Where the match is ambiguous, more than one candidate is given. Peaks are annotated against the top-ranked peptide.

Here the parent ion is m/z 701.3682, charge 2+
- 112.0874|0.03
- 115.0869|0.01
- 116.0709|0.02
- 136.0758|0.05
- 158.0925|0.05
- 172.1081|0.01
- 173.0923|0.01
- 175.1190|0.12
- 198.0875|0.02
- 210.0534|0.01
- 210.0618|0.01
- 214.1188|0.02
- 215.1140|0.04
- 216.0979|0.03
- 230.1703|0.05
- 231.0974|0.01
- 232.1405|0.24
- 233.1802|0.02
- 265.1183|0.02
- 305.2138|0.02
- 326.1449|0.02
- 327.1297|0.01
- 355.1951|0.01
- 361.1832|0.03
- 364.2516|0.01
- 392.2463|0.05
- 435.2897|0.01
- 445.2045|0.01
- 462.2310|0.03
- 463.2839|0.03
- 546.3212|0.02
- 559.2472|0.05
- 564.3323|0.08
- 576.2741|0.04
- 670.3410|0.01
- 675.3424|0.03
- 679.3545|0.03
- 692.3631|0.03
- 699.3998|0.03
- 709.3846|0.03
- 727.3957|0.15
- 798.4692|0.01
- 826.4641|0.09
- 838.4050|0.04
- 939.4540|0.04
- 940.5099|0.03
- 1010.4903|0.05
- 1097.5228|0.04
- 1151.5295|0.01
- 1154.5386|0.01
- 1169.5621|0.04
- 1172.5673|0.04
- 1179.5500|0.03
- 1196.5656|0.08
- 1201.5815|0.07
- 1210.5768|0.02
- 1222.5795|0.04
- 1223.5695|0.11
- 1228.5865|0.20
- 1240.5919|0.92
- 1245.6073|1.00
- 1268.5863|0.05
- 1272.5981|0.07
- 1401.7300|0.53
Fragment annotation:
y1: 175.1190
y2: 232.1405
y3: 361.1832
y4: 462.2310
y5: 576.2741
y6: 675.3424
y7: 838.4050
y8: 939.4540
y9: 1010.4903
b1: 392.2463
b2: 463.2839
b3: 564.3323
b4: 727.3957
b5: 826.4641
b6: 940.5099
y1-NH3: 158.0925
y2-NH3: 215.1140
y4-NH3: 445.2045
y5-NH3: 559.2472
b3-H2O: 546.3212
b4-H2O: 709.3846
a1: 364.2516
a2: 435.2897
a4: 699.3998
a5: 798.4692
p-H2O++: 692.3631
p: 1401.7300
Imm-R-NH3: 112.0874
Imm-Y: 136.0758
intact tag: 305.2138
Shortlist:
#1 [TMTpro]-SATYVNTEGR (99%)
Theoretical neutral mass: 1400.7220 Da | Error: -0.1 ppm | Bond coverage: 9 of 9 | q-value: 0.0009 | Species: Homo sapiens | Neutral mass: 1400.722 Da

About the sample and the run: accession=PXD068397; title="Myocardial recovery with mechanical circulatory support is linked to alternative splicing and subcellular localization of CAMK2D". The sample is from Homo sapiens. The enzyme used for digestion was trypsin. Run on Q Exactive HF-X. Processing: isotope clusters collapsed and converted to charge 1; other peaks left as measured.